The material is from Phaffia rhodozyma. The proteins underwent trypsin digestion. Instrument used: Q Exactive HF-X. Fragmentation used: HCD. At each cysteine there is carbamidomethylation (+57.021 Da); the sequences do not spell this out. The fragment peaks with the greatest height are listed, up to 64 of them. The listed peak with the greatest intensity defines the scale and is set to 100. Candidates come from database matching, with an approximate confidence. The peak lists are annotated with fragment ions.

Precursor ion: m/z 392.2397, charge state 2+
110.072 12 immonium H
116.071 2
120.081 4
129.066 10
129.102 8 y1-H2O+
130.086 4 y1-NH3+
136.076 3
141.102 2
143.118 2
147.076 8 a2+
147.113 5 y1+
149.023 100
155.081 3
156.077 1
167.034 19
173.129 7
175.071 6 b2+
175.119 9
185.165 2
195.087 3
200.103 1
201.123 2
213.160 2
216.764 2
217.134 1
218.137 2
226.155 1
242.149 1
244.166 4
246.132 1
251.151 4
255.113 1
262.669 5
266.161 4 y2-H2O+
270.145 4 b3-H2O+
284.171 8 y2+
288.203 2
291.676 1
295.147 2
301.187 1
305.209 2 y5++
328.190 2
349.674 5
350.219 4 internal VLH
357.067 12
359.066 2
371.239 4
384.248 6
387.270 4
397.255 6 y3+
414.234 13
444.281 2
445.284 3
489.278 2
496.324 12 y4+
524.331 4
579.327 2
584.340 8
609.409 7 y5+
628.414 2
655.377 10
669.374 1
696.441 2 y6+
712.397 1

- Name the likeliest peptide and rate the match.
  SSIVLHK
Reliability: 99%

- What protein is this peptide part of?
  S-adenosylmethionine decarboxylase (A0A0F7SXR5), residues 1195 to 1201.

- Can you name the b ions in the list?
  b2.

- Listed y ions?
  y1, y2, y3, y4, y5 and y6.